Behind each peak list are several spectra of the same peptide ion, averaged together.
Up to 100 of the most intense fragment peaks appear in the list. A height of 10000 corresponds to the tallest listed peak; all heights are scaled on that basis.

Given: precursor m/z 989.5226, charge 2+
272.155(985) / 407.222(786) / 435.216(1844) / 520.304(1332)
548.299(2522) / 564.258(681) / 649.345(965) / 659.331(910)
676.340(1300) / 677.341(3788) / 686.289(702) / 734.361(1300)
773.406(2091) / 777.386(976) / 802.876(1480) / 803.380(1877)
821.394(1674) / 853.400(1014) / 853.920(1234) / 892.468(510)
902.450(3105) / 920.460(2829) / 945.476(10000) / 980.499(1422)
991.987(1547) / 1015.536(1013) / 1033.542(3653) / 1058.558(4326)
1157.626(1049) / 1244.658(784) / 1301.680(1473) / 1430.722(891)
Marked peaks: 676.340 (y6+) | 777.386 (y7+ +T) | 945.476 (y9+ +PA) | 1058.558 (y10+ +L) | 1157.626 (y11+ +V) | 1244.658 (y12+ +S) | 1301.680 (y13+ +G) | 1430.722 (y14+ +E) | 272.155 (b3+ +TGL) | 435.216 (b4+ +Y) | 548.299 (b5+ +L) | 677.341 (b6+ +E) | 734.361 (b7+ +G) | 821.394 (b8+ +S) | 920.460 (b9+ +V) | 1033.542 (b10+ +L) | 659.331 (b6-H2O+) | 803.380 (b8-H2O+) | 902.450 (b9-H2O+) | 1015.536 (b10-H2O+) | 407.222 (a4+) | 520.304 (a5+) | 649.345 (a6+) | 892.468 (a9+) | 980.499 (p-H2O++)
Proposed sequence: TGLYLEGSVLPATSDVDIK - 99%
Mods: none
Theoretical neutral mass: 1977.0306 Da
Backbone bonds with an ion: 10 of 18
Order not shown by the fragments: T1-L3, P11-A12, S14-K19

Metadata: The sample analysed here came from Zea mays. Fragmentation method: CID.